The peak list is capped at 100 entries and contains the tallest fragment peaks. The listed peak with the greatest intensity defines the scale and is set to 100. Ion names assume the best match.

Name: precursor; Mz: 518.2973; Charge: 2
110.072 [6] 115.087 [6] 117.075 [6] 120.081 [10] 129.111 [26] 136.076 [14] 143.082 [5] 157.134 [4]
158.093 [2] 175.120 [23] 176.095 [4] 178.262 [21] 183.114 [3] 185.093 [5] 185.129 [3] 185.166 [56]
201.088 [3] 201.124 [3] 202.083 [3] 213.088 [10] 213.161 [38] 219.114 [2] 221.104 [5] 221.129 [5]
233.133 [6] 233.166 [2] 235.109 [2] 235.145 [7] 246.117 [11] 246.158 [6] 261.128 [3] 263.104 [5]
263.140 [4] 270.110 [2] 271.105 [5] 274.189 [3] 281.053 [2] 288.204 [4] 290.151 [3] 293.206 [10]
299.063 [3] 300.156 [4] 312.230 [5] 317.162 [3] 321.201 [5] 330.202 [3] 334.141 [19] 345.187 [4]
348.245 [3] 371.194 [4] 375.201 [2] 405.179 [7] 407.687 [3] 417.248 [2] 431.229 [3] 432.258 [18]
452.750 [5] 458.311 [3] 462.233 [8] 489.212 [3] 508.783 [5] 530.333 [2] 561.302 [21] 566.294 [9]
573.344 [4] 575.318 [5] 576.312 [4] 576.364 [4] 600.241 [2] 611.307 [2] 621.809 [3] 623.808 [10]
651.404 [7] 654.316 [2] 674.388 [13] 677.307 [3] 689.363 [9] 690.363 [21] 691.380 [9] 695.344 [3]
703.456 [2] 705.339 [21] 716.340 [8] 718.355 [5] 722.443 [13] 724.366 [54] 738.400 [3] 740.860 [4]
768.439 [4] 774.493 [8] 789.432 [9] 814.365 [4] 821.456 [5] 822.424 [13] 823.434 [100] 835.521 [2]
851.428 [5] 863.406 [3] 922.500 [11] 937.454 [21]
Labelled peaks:
| m/z | ion |
|---|---|
| 136.076 | Y immonium |
| 158.093 | y1-NH3 |
| 175.120 | y1 |
| 185.166 | a2 |
| 213.161 | b2 |
| 300.156 | int EGL |
| 312.230 | b3 |
| 432.258 | y4 |
| 452.750 | y8-H2O++ |
| 561.302 | y5 |
| 724.366 | y6 |
| 823.434 | y7 |
| 922.500 | y8 |
First choice: LVVYEGLSR (near certain, 99%)
Modifications: none | Chemical formula: C47H78N12O14 | Calculated mass: 1034.5760 Da | Explained intensity: 40% | Cleavages seen: 6 of 8 | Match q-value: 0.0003 | From protein: exopolyphosphatase (ppx2, Q2KA41) | Order not fixed by the main ion series: G6-S8

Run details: The origin of the sample is Rhizobium etli CFN 42. Proteolytic enzyme: trypsin. These are HCD spectra acquired on LTQ.